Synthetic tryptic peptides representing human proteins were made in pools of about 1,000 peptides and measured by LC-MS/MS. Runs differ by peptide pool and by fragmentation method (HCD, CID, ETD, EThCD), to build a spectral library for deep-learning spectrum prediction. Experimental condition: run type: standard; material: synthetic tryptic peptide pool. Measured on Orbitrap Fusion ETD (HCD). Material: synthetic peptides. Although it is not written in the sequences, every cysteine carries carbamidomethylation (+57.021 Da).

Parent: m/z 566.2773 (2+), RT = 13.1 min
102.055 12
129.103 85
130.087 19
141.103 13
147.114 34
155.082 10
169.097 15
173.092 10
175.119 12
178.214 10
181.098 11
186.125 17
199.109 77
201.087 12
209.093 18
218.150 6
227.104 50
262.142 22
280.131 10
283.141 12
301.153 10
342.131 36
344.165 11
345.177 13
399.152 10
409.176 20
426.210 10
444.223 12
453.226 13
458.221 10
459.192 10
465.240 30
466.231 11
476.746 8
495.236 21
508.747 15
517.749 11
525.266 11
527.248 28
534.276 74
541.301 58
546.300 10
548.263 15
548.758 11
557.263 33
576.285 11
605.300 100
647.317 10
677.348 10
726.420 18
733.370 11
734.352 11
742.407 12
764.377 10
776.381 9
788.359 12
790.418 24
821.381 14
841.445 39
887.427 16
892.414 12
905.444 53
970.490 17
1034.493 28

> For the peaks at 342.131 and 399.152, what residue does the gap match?
The gap is 57.021, which matches glycine (G), residue mass 57.021.

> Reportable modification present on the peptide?
Yes, it carries oxidation on M8.

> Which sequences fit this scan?
PEDGKPVM[Oxidation]DK (near certain)

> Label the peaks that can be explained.
mz,ion
605.300,y5
129.103,y1-H2O
199.109,a2
534.276,p-CH4SO++
541.301,y5-CH4SO
905.444,y8
227.104,b2
841.445,y8-CH4SO
342.131,b3
147.114,y1
557.263,p-H2O++
1034.493,y9
527.248,b5
790.418,y7
262.142,y2
409.176,y3
130.087,y1-NH3
726.420,y7-CH4SO
209.093,b2-H2O
970.490,y9-CH4SO
186.125,internal GK
887.427,y8-H2O
508.747,y9-H2O++
453.226,y8++
345.177,y3-CH4SO
102.055,Imm-E
444.223,y8-H2O++
344.165,internal PVM[Oxidation]
517.749,y9++
459.192,internal PVM[Oxidation]D
399.152,b4
301.153,internal DGK

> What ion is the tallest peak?
Ion y5 is the peak at m/z 605.300: the last 5 residues (PVMDK), charge 1+.

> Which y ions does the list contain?
y1, y2, y3, y5, y7, y8 and y9.

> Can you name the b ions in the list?
b2, b3, b4 and b5.

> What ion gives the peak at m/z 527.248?
m/z 527.248 is assigned as b5, that is, the first 5 residues (PEDGK), charge 1+.